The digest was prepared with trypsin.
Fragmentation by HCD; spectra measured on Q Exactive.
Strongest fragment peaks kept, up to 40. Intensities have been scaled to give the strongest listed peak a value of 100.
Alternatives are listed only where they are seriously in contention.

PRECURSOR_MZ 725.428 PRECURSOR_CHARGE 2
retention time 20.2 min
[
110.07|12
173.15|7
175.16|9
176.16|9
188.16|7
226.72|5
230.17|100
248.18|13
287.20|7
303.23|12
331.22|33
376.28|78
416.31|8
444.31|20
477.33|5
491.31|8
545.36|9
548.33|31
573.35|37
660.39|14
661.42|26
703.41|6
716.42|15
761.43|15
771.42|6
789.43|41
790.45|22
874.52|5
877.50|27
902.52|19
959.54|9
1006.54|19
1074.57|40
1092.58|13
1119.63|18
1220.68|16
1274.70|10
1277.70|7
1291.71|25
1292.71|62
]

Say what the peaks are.
  376.28 y1+ +K[TMT6plex]
  491.31 y2+ +D
  548.33 y3+ +G
  661.42 y4+ +L
  877.50 y6+ +SE
  1006.54 y7+ +E
  1119.63 y8+ +L
  331.22 b1+ +[TMT6plex]-T
  444.31 b2+ +L
  573.35 b3+ +E
  660.39 b4+ +S
  789.43 b5+ +E
  902.52 b6+ +L
  959.54 b7+ +G
  1074.57 b8+ +D
  771.42 b5-H2O+
  303.23 a1+
  416.31 a2+
  545.36 a3+
  761.43 a5+
  874.52 a6+
  716.42 prec-H2O++
  230.17 whole tag
  790.45 b5+ iso1

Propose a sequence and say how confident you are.
- [TMT6plex]-TLESELGDK[TMT6plex] | near certain, 99%

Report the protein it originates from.
Glutathione S-transferase U19 (GSTU19, Q9ZRW8), residues 134 to 142 (other genes whose proteins hold it: 6).

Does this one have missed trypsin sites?
No missed sites.

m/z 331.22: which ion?
At m/z 331.22 the ion is b1+, which denotes the first residue (T), charge 1+.